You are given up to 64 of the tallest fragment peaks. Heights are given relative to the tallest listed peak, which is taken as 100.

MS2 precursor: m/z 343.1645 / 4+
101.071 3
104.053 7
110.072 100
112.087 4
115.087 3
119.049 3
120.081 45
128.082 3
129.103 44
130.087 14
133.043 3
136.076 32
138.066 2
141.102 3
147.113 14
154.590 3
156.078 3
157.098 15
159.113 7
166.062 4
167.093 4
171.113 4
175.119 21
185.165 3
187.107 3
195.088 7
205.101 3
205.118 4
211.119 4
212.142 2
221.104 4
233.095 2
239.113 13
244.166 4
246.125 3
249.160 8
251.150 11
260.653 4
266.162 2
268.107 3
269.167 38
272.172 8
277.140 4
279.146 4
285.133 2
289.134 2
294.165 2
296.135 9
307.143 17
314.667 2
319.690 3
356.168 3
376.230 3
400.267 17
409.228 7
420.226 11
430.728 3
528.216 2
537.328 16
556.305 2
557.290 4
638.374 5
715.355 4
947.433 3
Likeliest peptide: SPTHTMSAHLC[Carbamidomethyl]K
Match probability: 99%
Other candidates: none in contention
PTMs: carbamidomethylation on C11
Mass error: +0.8 ppm
Matched intensity: 43%
Bond coverage: 7 of 11
Species: Neurospora crassa
Neutral mass: 1368.629 Da
Annotated peaks:
110.072 imm(H)
129.103 y1-H2O
307.143 y2
157.098 a2
147.113 y1
130.087 y1-NH3
420.226 y3
296.135 internal SAH
104.053 imm(M)
279.146 y4²⁺
557.290 y4
715.355 y6
947.433 y8
133.043 imm(C(cam))
289.134 y2-H2O
314.667 y5²⁺

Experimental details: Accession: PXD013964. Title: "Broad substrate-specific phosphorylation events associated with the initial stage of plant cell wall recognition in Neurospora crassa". Sample from Neurospora crassa. Recorded for this sample: strain: FGSC 2489; genotype: wild type; medium: Vogel's salts, pre-grown on 2% sucrose; treatment: D-galacturonic acid + L-rhamnose; dose: 1 mM each; time: 2 minute. The proteins underwent trypsin digestion. The instrument used was Q Exactive.